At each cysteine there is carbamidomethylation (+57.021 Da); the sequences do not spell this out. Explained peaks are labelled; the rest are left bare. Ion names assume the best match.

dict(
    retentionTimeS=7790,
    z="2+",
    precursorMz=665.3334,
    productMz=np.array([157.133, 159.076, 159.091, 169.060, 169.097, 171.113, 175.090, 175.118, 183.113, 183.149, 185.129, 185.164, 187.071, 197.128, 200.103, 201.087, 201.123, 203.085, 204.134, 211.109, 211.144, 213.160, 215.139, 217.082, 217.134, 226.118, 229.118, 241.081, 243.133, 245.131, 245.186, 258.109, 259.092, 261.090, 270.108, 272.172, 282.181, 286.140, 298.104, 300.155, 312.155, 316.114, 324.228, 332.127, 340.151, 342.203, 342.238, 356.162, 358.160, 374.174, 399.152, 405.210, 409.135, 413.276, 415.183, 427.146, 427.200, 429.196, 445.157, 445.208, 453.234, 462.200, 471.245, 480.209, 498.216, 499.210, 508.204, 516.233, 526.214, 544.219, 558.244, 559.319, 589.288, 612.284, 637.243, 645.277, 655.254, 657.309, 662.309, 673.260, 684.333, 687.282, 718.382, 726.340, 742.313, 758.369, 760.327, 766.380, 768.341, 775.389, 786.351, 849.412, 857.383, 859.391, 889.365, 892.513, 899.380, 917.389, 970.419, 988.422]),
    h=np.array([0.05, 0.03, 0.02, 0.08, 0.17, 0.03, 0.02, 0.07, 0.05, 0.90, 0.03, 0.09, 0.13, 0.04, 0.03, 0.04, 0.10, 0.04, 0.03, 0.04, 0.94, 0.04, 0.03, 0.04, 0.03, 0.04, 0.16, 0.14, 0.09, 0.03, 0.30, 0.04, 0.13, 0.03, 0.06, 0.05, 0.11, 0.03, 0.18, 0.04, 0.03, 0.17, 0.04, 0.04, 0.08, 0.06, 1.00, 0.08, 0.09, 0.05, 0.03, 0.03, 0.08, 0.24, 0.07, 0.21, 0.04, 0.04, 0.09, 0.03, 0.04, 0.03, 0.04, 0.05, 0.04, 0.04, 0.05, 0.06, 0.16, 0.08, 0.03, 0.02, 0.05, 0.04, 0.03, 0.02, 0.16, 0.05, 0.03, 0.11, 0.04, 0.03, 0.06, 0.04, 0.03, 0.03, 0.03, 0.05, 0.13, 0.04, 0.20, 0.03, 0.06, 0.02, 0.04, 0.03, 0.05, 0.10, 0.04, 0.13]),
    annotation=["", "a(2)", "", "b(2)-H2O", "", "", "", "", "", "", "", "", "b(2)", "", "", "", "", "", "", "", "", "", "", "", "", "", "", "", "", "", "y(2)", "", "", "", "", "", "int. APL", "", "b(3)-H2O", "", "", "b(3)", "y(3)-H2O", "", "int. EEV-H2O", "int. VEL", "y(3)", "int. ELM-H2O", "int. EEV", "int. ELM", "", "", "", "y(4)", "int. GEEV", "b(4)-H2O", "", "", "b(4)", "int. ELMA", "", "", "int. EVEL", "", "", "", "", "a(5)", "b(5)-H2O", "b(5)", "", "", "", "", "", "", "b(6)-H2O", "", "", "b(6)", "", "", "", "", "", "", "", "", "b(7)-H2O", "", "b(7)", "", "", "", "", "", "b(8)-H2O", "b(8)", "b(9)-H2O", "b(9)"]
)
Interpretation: EGEEVELMAPLL
Assignment confidence: 0.99
Precursor error: -0.8 ppm
Explained intensity: 46%
Bond coverage: 9 of 11
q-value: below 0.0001
Residues the ladder does not order: E1-G2

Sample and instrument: Species listed for the study: Alteromonas macleodii and Ruegeria pomeroyi DSS-3. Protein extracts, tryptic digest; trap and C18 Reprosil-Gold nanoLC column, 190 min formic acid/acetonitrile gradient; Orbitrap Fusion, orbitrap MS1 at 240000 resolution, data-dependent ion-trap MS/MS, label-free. Peptides were produced with trypsin as the protease. Data acquired on Orbitrap Fusion.